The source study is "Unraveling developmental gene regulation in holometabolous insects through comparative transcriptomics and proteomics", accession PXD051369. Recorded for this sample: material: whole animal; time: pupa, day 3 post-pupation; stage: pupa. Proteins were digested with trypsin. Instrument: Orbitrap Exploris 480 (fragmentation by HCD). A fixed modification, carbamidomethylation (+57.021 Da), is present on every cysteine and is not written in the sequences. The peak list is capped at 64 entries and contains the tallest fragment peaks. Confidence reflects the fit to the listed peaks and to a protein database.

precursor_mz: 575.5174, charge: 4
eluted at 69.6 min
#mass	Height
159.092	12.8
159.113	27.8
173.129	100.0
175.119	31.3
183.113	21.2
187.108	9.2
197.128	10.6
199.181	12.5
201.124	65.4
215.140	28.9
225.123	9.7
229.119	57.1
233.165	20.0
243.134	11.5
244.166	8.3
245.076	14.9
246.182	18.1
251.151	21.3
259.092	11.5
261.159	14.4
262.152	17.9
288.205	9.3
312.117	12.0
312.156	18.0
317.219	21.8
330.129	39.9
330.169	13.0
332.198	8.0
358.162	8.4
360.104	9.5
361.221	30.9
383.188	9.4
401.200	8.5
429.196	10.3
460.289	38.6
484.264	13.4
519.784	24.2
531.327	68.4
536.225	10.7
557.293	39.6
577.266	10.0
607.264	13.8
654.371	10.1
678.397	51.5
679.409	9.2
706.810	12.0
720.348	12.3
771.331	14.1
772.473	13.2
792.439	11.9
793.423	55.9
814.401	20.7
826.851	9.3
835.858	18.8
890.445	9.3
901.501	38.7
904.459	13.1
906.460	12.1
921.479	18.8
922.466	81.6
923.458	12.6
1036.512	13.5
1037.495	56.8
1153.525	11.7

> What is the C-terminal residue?
Residue: arginine (R).

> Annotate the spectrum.
mz,ion
175.12,y1
484.26,y4
654.37,y6
814.40,y7
1153.53,y10
577.27,y10 2+
706.81,y12 2+
771.33,y13 2+
835.86,y14 2+
201.12,b2
330.17,b3
826.85,y14-H2O 2+
183.11,b2-H2O
312.16,b3-H2O
173.13,a2

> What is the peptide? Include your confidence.
SIELSVEECVDSHCGIAHTR, probability 99%
Probably mixed in: LDENFAVVSR, charge 2, m/z 575.30; its peaks: b2 229.12, y2 262.15, b3 358.16, y3 361.22, y4 460.29, y5 531.33, y6 678.40, y7 792.44, y8 921.48, y9 1036.51